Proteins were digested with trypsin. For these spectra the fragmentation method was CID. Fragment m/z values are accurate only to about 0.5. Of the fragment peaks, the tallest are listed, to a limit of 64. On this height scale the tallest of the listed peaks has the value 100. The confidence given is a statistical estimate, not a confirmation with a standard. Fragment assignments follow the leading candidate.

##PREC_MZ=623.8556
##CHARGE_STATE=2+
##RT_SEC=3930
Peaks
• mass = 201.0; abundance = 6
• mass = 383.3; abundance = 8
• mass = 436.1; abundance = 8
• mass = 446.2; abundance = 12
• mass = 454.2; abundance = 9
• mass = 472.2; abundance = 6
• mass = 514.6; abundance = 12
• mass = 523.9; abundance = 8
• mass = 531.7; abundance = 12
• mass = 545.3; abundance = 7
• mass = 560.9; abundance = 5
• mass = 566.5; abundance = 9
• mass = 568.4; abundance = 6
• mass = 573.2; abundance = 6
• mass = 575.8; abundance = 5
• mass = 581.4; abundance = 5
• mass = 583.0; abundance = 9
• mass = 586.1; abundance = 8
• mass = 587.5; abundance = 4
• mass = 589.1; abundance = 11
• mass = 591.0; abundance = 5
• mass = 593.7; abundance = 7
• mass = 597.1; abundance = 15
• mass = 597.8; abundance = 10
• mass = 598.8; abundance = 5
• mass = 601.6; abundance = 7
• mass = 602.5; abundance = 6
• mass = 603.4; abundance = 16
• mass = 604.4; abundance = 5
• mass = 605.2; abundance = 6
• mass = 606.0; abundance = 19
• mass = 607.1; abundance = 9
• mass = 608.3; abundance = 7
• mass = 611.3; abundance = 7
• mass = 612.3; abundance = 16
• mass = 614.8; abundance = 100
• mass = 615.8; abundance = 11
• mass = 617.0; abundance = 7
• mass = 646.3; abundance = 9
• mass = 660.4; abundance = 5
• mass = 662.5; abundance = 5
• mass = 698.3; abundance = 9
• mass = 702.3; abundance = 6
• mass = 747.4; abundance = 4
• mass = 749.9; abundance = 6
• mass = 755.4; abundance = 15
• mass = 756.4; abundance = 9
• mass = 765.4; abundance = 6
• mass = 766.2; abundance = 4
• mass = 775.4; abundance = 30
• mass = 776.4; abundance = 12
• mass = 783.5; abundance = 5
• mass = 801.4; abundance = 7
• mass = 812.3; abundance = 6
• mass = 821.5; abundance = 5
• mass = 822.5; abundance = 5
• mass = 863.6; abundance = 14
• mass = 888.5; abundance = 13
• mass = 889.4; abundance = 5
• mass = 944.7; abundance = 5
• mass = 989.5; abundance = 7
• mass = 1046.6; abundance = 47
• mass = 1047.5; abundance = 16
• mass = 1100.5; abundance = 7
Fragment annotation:
y3 +WLK	446.2
y4 +V	545.3
y5 +T	646.3
y6 +E	775.4
y7 +I	888.5
y8 +T	989.5
y9 +G	1046.6
y9++	523.9
b2 +SL	201.0
b5 +GTI	472.2
b7 +ET	702.3
b8 +V	801.4
b10 +WL	1100.5
b5-H2O	454.2
b8-H2O	783.5
prec-H2O++	614.8
y6 13C	776.4
y7 13C	889.4
y9 13C	1047.5
Peptide: SLGTIETVWLK
Probability correct: 0.99
PTMs: none
Formula: C58H95N13O17
Error: -0.2 ppm
Backbone bonds with an ion: 8 of 10
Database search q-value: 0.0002
Observed mass: 1245.697 Da